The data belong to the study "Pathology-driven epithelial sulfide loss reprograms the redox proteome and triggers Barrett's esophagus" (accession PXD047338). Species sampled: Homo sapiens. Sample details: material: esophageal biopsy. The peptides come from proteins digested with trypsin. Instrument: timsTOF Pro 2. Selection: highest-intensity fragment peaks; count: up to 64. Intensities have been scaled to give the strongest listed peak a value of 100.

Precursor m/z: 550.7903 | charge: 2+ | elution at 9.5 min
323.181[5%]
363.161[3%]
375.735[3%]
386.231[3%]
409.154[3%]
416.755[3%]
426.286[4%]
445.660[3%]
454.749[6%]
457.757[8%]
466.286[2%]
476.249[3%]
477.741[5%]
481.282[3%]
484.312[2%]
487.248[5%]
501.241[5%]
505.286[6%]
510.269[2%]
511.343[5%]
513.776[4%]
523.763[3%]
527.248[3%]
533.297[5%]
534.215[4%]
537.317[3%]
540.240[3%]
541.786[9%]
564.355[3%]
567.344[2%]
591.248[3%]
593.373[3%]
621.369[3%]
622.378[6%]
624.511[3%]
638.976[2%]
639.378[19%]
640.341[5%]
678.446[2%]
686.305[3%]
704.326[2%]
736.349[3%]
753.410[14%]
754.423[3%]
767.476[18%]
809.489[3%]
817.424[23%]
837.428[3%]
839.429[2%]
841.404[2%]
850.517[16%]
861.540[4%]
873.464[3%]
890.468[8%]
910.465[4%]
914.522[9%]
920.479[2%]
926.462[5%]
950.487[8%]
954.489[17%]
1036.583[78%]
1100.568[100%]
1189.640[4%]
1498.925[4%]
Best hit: GEM(+15.99)KELLHK
Estimated confidence: firm, 99%
Mass error: -3.2 ppm | Share of listed intensity explained: 30% | Bond coverage: 7 of 8 | Order not shown by the fragments: G1-E2
Peak assignments: 375.74 [y6-NH3++], 457.76 [y7++], 477.74 [b8++], 484.31 [internal KELL], 513.78 [y8-NH3++], 527.25 [b5-CH4SO+], 541.79 [p-H2O++], 591.25 [b5+], 621.37 [y5-H2O+], 639.38 [y5+], 686.31 [b6-H2O+], 704.33 [b6+], 767.48 [y6+], 817.42 [b7+], 850.52 [y7-CH4SO+], 914.52 [y7+], 954.49 [b8+]